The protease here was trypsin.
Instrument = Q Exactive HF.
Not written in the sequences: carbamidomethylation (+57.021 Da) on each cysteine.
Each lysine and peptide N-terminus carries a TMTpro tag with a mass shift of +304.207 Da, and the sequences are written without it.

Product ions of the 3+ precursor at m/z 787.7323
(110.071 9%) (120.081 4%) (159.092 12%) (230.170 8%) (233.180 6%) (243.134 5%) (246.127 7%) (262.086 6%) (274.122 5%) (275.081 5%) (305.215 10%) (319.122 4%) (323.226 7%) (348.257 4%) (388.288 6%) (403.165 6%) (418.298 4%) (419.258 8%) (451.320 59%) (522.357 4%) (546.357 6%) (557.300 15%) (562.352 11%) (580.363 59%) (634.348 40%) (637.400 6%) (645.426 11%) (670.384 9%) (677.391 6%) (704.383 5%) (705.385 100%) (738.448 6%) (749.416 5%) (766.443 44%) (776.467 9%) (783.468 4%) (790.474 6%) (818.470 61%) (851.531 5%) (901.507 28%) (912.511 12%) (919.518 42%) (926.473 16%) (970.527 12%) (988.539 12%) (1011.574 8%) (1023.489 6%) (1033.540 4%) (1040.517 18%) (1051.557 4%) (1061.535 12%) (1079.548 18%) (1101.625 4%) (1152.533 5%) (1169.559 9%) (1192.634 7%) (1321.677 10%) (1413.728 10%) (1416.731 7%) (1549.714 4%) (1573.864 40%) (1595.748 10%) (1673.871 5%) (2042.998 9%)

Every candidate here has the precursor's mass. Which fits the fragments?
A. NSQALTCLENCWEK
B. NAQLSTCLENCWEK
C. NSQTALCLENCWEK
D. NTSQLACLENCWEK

Option A, NSQALTCLENCWEK. b and y ions that find a matching peak: 15 for A, 13 for B, 13 for C and 12 for D.

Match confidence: 99%
Assigned peaks: 159.09 = immonium W; 243.13 = int. LE; 246.13 = int. CL-CO; 262.09 = int. TC; 274.12 = int. CL; 275.08 = int. NC; 305.22 = tag ion; 403.17 = int. CLE; 419.26 = b1; 451.32 = y1; 562.35 = y2-H2O; 580.36 = y2; 634.35 = b3; 677.39 = a4; 705.39 = b4; 749.42 = y3-NH3; 766.44 = y3; 790.47 = a5; 818.47 = b5; 901.51 = b6-H2O; 919.52 = b6; 926.47 = y4; 1023.49 = y5-NH3; 1040.52 = y5; 1051.56 = a7; 1061.54 = b7-H2O; 1079.55 = b7; 1152.53 = y6-NH3; 1169.56 = y6; 1192.63 = b8; 1321.68 = b9; 1595.75 = b11